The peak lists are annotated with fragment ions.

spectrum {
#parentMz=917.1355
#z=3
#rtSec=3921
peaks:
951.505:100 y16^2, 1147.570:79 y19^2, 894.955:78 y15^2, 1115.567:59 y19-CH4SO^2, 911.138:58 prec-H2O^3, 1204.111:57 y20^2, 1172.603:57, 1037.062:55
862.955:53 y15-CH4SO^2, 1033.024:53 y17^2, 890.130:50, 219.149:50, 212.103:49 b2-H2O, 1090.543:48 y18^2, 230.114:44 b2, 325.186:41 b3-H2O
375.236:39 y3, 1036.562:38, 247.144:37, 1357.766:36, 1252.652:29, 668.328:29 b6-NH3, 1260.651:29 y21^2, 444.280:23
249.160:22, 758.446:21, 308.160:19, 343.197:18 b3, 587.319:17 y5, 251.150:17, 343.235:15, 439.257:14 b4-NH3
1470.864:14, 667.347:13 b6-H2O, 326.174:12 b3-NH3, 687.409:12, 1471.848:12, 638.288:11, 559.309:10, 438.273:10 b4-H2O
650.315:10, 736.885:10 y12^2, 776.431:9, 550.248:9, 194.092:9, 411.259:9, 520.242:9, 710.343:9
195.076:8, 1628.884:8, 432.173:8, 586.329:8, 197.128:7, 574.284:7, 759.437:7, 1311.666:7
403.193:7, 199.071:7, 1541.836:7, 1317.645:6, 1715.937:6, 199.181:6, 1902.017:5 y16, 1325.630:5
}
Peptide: QTILNDYITSQQM(ox)QVNLRPDVTR
Match probability: 0.90
Chemical formula: C116H193N35O40S
Precursor error: -0.7 ppm
Share of listed intensity explained: 57%
Backbone bonds with an ion: 10 of 22
From protein: Nuclear receptor corepressor 1 (Ncor1, Q60974)
Location: 1617-1639
Organism: Mus musculus
Residues the ladder does not order: Q1-T2, T9-Q11, Q12-R18, P19-D20, V21-R23

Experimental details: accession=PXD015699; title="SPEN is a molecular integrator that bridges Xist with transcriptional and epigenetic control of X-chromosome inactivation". Sample source (organism): Mus musculus. Sample details: material: nuclear extract; extract: GFP-trap immunoprecipitate. Digestion of the proteins employed trypsin. Recorded with HCD fragmentation (instrument: Q Exactive HF-X).